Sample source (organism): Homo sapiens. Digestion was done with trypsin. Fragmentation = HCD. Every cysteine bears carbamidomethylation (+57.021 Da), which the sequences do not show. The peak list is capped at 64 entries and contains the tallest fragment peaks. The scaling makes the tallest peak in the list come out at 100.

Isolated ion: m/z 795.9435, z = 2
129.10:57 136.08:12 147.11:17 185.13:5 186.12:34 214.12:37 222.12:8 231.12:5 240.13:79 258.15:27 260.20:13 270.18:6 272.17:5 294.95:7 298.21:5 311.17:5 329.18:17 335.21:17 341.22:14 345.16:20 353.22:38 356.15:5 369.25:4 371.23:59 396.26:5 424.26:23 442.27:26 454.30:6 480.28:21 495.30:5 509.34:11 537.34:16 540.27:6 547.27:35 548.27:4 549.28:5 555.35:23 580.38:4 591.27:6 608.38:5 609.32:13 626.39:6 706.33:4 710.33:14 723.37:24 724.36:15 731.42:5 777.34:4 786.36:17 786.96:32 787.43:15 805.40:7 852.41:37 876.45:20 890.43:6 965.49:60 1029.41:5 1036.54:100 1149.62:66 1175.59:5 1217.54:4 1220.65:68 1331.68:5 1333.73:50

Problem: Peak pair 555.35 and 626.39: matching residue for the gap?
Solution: The gap amounts to 71.04; the matching residue is alanine (A) at residue mass 71.04.

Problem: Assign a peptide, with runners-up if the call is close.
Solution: EKLALALENEGYIK (confidence 99%)

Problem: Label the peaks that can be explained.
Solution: 129.10 = y_1-H2O, 136.08 = imm(Y), 147.11 = y_1, 185.13 = internal LA, 240.13 = b_2-H2O, 258.15 = b_2, 260.20 = y_2, 298.21 = internal LAL, 353.22 = b_3-H2O, 369.25 = internal LALA, 371.23 = b_3, 424.26 = b_4-H2O, 442.27 = b_4, 480.28 = y_4, 537.34 = b_5-H2O, 555.35 = b_5, 608.38 = b_6-H2O, 609.32 = y_5, 626.39 = b_6, 706.33 = y_6-NH3, 723.37 = y_6, 731.42 = y_13^2, 787.43 = parent-NH3^2, 852.41 = y_7, 965.49 = y_8, 1036.54 = y_9, 1149.62 = y_10, 1220.65 = y_11, 1331.68 = b_12, 1333.73 = y_12

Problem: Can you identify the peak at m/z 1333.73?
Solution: The m/z 1333.73 peak is y_12, meaning the last 12 residues (LALALENEGYIK), charge 1+.

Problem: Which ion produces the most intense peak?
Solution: m/z: 1036.54 | Ion: y_9 | Description: the last 9 residues (ALENEGYIK), charge 1+

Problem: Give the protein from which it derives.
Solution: Serine/threonine-protein phosphatase 4 regulatory subunit 3A (PPP4R3A, Q6IN85), residues 158 to 171; the same sequence is also encoded elsewhere (other genes: 1).

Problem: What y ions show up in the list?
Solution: y1, y2, y4, y5, y6, y7, y8, y9, y10, y11, y12 and y13.